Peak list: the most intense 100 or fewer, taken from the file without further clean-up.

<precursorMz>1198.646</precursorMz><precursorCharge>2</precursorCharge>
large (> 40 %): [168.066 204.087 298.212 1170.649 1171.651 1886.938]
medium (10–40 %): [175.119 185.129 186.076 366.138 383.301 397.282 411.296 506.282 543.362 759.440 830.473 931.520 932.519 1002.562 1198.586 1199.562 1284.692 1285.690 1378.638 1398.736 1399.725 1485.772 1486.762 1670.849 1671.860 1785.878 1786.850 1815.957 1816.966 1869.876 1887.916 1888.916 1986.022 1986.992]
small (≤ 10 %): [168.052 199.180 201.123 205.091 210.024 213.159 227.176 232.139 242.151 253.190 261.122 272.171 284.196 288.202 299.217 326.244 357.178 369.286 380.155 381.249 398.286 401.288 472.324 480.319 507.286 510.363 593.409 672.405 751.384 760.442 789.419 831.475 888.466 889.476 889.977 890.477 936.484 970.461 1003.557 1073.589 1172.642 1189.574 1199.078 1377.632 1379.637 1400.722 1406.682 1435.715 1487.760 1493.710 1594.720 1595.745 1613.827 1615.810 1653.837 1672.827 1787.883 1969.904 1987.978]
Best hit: IAIIVTDGQSNNPAATASEAALLR
Chance of being right: 0.99
Alternatives: none close
Chemical formula: C102H174N30O36 | Calculated mass: 2395.2707 Da | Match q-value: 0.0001 | Protein: Uncharacterized protein (DPMN_176532, A0A9D4E9N2) | Species: Dreissena polymorpha | Observed mass: 2395.277 Da | Stretches of unproven order: I1-A2
Ion assignments: 1170.649 = y(12); 298.212 = b(3); 1171.651 = y(12)+i; 1886.938 = y(19); 931.520 = y(9); 1485.772 = y(15); 1670.849 = y(17); 1002.562 = y(10); 1398.736 = y(14); 175.119 = y(1); 185.129 = b(2); 397.282 = internal AIIV; 1671.860 = y(17)+i; 1486.762 = y(15)+i; 1284.692 = y(13); 830.473 = y(8); 411.296 = b(4); 759.440 = y(7); 1785.878 = y(18); 1285.690 = y(13)+i; 543.362 = y(5); 383.301 = a(4); 932.519 = y(9)+i; 1869.876 = y(19)-NH3; 401.288 = y(3); 1003.557 = y(10)+i; 288.202 = y(2); 1487.760 = y(15)+2i; 472.324 = y(4); 1613.827 = y(16); 213.159 = internal IV; 398.286 = internal AIIV+i; 227.176 = internal II; 510.363 = b(5); 199.180 = internal II-CO; 299.217 = b(3)+i; 672.405 = y(6); 1653.837 = y(17)-NH3; 831.475 = y(8)+i; 760.442 = y(7)+i; 326.244 = internal IIV; 1073.589 = y(11); 593.409 = b(6)-H2O; 201.123 = internal VT

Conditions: Sample source (organism): Dreissena polymorpha. Digestion: trypsin. Data were collected on Q Exactive HF.